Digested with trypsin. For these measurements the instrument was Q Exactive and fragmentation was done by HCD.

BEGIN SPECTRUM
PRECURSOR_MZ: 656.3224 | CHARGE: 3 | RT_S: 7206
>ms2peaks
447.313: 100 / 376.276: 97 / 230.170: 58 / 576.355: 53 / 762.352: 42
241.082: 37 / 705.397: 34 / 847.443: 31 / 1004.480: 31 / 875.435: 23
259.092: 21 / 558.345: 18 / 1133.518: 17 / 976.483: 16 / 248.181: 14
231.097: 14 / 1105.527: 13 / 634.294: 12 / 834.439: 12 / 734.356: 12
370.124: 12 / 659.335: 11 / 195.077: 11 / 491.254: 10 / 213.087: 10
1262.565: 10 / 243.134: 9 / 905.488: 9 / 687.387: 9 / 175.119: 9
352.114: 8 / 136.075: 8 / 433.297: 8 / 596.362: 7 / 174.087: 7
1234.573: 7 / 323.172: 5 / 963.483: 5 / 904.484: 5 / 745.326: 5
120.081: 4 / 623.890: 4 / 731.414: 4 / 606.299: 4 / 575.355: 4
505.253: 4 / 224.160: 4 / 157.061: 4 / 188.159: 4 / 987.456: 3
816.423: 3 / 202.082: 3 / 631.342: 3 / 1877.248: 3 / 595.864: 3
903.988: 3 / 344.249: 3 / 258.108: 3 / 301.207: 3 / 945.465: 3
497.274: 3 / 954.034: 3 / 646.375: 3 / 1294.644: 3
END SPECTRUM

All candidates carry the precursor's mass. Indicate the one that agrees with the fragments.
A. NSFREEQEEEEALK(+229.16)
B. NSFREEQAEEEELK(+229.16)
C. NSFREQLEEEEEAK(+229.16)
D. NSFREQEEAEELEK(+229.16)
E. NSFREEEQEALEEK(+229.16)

Result: C, NSFREQLEEEEEAK(+229.16). Tally of matched b and y ions: 4 for A, 4 for B, 15 for C, 5 for D and 4 for E.

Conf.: high
Annotation: 120.081 [imm F], 174.087 [a2], 202.082 [b2], 224.160 [y2++], 230.170 [whole tag], 231.097 [EE-CO internal], 241.082 [EE-H2O internal], 243.134 [LE internal], 258.108 [EQ internal], 259.092 [EE internal], 376.276 [y1], 447.313 [y2], 505.253 [b4], 558.345 [y3-H2O], 576.355 [y3], 606.299 [a5], 634.294 [b5], 687.387 [y4-H2O], 705.397 [y4], 734.356 [a6], 745.326 [b6-NH3], 762.352 [b6], 816.423 [y5-H2O], 834.439 [y5], 847.443 [a7], 875.435 [b7], 945.465 [y6-H2O], 963.483 [y6], 976.483 [a8], 987.456 [b8-NH3], 1004.480 [b8], 1105.527 [a9], 1133.518 [b9], 1234.573 [a10], 1262.565 [b10]